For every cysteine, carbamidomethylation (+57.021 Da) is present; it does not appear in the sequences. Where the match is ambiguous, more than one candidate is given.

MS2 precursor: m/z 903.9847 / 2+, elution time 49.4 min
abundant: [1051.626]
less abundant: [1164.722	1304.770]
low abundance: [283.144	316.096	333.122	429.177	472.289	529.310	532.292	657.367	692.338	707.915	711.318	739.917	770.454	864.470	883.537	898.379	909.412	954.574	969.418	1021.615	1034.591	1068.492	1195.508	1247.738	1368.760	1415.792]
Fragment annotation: 472.289 = y4, 529.310 = y5 +G, 657.367 = y6 +Q, 770.454 = y7 +L, 883.537 = y8 +L, 954.574 = y9 +A, 1051.626 = y10 +P, 1164.722 = y11 +L, 1368.760 = y13 +GM(+15.99), 1034.591 = y10-NH3, 1304.770 = y13-CH4SO, 739.917 = y14-H2O^2+, 692.338 = b6-CH4SO, 283.144 = a2, 333.122 = int. QGM(+15.99)
Suggested sequence: FYQGM(+15.99)LPALLQGPLSR - confident
Elemental formula: C83H131N21O22S; Monoisotopic mass: 1805.9498 Da; Error: +2.8 ppm; Intensity explained: 81%; Stretches of unproven order: F1-Q3, G4-M5, P13-R16

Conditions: Sample organism: Polytomella sp. SAG 198.80. The proteins underwent trypsin digestion. Tandem mass spectra were obtained on Q Exactive HF.